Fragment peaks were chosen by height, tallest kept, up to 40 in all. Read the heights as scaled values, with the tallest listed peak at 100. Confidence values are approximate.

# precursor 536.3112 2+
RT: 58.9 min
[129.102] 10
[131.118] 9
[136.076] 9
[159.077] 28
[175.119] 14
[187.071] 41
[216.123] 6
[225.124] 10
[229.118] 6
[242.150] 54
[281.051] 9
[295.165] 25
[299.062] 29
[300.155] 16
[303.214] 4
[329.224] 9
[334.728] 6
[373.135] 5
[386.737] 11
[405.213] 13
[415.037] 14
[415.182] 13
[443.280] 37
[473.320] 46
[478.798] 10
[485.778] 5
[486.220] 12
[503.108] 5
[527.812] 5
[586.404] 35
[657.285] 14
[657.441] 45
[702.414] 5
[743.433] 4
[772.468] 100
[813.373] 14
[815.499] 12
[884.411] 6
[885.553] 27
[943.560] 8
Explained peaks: 175.119 y1 +R | 303.214 y2 +K | 473.320 y4 +GL | 586.404 y5 +L | 657.441 y6 +A | 329.224 y6 2+ | 772.468 y7 +D | 386.737 y7 2+ | 885.553 y8 +L | 443.280 y8 2+ | 478.798 y9 2+ +A | 187.071 b2 +DA | 300.155 b3 +L | 415.182 b4 +D | 486.220 b5 +A | 159.077 a2 | 229.118 internal LD | 242.150 internal ALG
Sequence: DALDALGLKR, probability 0.99
Mods: none
Formula: C46H82N14O15
Monoisotopic mass: 1070.6084 Da
Precursor error: -0.5 ppm
Matched intensity: 70%
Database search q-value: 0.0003
Organism: Homo sapiens

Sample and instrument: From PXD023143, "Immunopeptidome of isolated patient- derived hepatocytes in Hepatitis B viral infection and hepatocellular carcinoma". The sample was taken from Homo sapiens. Recorded for this sample: extract: HLA-I bound peptides (immunoprecipitation). Protease: none. Acquisition: HCD on Orbitrap Fusion Lumos.